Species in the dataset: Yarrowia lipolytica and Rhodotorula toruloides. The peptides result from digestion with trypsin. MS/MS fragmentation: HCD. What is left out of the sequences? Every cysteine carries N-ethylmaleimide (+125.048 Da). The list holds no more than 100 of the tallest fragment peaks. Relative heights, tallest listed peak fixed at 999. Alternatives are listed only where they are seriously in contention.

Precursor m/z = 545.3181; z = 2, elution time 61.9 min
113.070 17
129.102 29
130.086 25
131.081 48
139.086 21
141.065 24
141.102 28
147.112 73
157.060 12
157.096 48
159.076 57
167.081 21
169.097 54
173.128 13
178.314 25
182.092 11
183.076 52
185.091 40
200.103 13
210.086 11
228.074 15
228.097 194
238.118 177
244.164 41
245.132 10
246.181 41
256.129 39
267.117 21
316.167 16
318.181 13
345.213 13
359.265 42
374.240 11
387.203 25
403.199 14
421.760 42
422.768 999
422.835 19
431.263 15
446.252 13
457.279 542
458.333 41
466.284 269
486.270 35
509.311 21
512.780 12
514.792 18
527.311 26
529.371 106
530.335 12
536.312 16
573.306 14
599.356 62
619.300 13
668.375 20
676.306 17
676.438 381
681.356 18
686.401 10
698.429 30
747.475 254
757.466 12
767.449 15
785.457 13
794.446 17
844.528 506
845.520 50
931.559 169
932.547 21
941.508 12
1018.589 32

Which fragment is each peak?
129.102 -> y1-H2O; 130.086 -> y1-NH3; 131.081 -> a2; 141.065 -> b2-H2O; 141.102 -> int PA-CO; 147.112 -> y1; 157.096 -> int SP-CO; 159.076 -> b2; 167.081 -> int SP-H2O; 169.097 -> int PA; 185.091 -> int SP; 228.097 -> b3-H2O; 238.118 -> int SPA-H2O; 246.181 -> y2; 256.129 -> int SPA; 316.167 -> int PAF; 318.181 -> int FAV; 359.265 -> y3; 374.240 -> y7 2+; 387.203 -> int PAFA; 403.199 -> int SPAF; 422.768 -> y8 2+; 431.263 -> int FAVL; 457.279 -> y9-H2O 2+; 458.333 -> y4; 466.284 -> y9 2+; 486.270 -> int PAFAV; 529.371 -> y5; 536.312 -> prec-H2O 2+; 599.356 -> int PAFAVL; 676.438 -> y6; 747.475 -> y7; 844.528 -> y8; 931.559 -> y9; 1018.589 -> y10

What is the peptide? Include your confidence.
ASSPAFAVLVK
Est. probability: 0.99